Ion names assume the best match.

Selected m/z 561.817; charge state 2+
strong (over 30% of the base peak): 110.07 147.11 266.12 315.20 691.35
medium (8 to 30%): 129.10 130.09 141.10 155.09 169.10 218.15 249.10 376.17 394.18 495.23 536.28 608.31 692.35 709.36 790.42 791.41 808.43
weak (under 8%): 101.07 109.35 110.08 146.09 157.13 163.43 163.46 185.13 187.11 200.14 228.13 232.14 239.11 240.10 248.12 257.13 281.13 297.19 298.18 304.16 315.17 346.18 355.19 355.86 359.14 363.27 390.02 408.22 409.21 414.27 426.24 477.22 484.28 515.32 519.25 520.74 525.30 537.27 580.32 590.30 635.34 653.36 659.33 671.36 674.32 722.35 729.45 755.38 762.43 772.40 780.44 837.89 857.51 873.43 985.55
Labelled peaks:
- y1, 147.11
- y2, 218.15
- y3, 315.20
- y4, 414.27
- y5, 515.32
- y7, 729.45
- y8, 857.51
- b2, 266.12
- b3, 394.18
- b4, 495.23
- b5, 608.31
- b6, 709.36
- b6^2+, 355.19
- b7, 808.43
- y1-H2O, 129.10
- y1-NH3, 130.09
- y2-H2O, 200.14
- y3-H2O, 297.19
- y3-NH3, 298.18
- y9-H2O^2+, 484.28
- b2-H2O, 248.12
- b2-NH3, 249.10
- b3-H2O, 376.17
- b4-H2O, 477.22
- b5-H2O, 590.30
- b6-H2O, 691.35
- b6-H2O^2+, 346.18
- b7-H2O, 790.42
- b7-NH3, 791.41
- a7, 780.44
- internal PA-CO, 141.10
- internal PA, 169.10
- internal QQ, 257.13
- immonium Q, 101.07
- immonium H, 110.07
Shortlist:
1) HQQTLTVPAK (99%)
Modifications: none; Calculated mass: 1121.6193 Da; Intensity explained: 81%

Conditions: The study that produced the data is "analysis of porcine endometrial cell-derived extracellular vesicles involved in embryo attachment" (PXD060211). Sample species: Sus scrofa domesticus. The study asks how hormone treatment of primary porcine endometrial cells changes the protein cargo of their secreted extracellular vesicles and their effect on embryo attachment. Vesicles from untreated cells and from cells treated with diestrus-like estradiol plus progesterone were compared by proteomics, with three biological replicates per group. The protease here was trypsin. Instrument of acquisition: Q Exactive.